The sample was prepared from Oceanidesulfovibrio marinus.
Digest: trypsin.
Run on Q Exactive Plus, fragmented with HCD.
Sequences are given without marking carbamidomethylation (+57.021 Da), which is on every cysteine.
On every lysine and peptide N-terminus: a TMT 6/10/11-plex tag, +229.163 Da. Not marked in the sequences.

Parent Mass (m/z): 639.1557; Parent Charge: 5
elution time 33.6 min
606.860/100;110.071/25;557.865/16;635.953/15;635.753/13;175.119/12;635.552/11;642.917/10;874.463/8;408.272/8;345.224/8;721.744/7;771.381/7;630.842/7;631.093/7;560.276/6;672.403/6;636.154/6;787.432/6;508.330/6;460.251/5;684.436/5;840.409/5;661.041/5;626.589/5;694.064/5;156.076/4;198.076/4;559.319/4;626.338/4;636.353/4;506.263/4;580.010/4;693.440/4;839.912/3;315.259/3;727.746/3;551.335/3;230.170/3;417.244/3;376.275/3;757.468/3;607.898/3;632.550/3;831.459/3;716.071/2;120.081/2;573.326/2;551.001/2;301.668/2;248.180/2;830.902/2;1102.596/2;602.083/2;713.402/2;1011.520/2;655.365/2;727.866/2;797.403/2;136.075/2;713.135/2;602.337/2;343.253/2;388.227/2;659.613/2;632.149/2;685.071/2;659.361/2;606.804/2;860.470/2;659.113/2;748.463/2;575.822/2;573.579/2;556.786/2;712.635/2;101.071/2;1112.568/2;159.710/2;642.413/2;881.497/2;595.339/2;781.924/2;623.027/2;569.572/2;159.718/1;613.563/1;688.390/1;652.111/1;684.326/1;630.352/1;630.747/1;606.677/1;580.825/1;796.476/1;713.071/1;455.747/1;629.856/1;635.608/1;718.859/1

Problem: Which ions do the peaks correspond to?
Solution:
m/z 175.119: y1
m/z 345.224: y3
m/z 460.251: y4
m/z 559.319: y5
m/z 672.403: y6
m/z 787.432: y7
m/z 874.463: y8
m/z 1011.520: y9
m/z 506.263: y9^2+
m/z 1112.568: y10
m/z 556.786: y10^2+
m/z 727.866: y13^2+
m/z 771.381: y14^2+
m/z 839.912: y15^2+
m/z 560.276: y15^3+
m/z 408.272: b3^2+
m/z 508.330: b5^2+
m/z 557.865: b6^2+
m/z 642.917: b8^2+
m/z 693.440: b9^2+
m/z 757.468: b10^2+
m/z 551.001: b11^3+
m/z 580.010: b12^3+
m/z 623.027: b13^3+
m/z 661.041: b14^3+
m/z 694.064: b15^3+
m/z 727.746: b16^3+
m/z 718.859: y13-H2O^2+
m/z 830.902: y15-H2O^2+
m/z 684.436: b9-H2O^2+
m/z 748.463: b10-H2O^2+
m/z 635.552: precursor-H2O^5+
m/z 635.753: precursor-NH3^5+
m/z 101.071: Q immonium
m/z 110.071: H immonium
m/z 230.170: tag ion
m/z 551.335: b11^3+ M+1
m/z 635.953: precursor-NH3^5+ M+1
m/z 636.154: precursor-NH3^5+ M+2
m/z 636.353: precursor-NH3^5+ M+3
m/z 840.409: y15^2+ M+1

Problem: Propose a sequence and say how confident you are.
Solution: KIDTVVVATQHSENVTHSDLVDAVR - 0.98

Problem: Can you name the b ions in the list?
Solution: b3, b5, b6, b8, b9, b10, b11, b12, b13, b14, b15 and b16.

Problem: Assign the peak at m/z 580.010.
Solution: m/z 580.010 = b12^3+; the first 12 residues (KIDTVVVATQHS), charge 3+.